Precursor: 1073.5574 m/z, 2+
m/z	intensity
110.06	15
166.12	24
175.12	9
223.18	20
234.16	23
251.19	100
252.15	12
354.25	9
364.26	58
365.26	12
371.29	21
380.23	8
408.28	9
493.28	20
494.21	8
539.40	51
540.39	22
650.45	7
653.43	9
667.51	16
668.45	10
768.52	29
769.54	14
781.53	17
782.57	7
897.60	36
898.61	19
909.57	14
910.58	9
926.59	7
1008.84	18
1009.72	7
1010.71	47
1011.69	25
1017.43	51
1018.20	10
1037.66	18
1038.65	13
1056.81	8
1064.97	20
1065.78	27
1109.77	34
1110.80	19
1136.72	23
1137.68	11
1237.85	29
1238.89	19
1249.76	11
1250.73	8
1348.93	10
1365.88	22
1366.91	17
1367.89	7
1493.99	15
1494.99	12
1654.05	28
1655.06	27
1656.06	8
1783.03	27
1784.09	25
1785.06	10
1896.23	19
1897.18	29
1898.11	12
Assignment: IHLEC(+57.02)QQQVIETQPAPVR (near certain)
Calculated monoisotopic mass: 2145.1001 Da; Error: +0.1 ppm; Matched intensity: 82%; Cleavages seen: 15 of 17; Species: Toxoplasma gondii; Stretches of unproven order: P14-A15, P16-V17
Marked peaks: 110.06 = imm. H, 175.12 = y1, 223.18 = a2, 251.19 = b2, 354.25 = y3-NH3, 364.26 = b3, 365.26 = b3 isotope, 371.29 = y3, 493.28 = b4, 494.21 = b4 isotope, 539.40 = y5, 540.39 = y5 isotope, 650.45 = y6-NH3, 653.43 = b5, 667.51 = y6, 768.52 = y7, 769.54 = y7 isotope, 781.53 = b6, 782.57 = b6 isotope, 897.60 = y8, 898.61 = y8 isotope, 909.57 = b7, 910.58 = b7 isotope, 1010.71 = y9, 1011.69 = y9 isotope, 1017.43 = y17^2, 1037.66 = b8, 1038.65 = b8 isotope, 1064.97 = prec-H2O^2, 1109.77 = y10, 1110.80 = y10 isotope, 1136.72 = b9, 1137.68 = b9 isotope, 1237.85 = y11, 1238.89 = y11 isotope, 1249.76 = b10, 1250.73 = b10 isotope, 1348.93 = y12-NH3, 1365.88 = y12, 1366.91 = y12 isotope, 1493.99 = y13, 1494.99 = y13 isotope, 1654.05 = y14, 1655.06 = y14 isotope, 1783.03 = y15, 1784.09 = y15 isotope, 1896.23 = y16

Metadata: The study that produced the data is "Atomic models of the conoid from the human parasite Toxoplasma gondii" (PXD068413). The material is from Toxoplasma gondii. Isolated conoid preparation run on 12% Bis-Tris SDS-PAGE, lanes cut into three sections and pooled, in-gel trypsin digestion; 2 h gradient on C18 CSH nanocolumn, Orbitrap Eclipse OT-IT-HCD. Proteolysis was carried out with trypsin. Measured on Orbitrap Eclipse. Fragment m/z values are accurate only to about 0.5.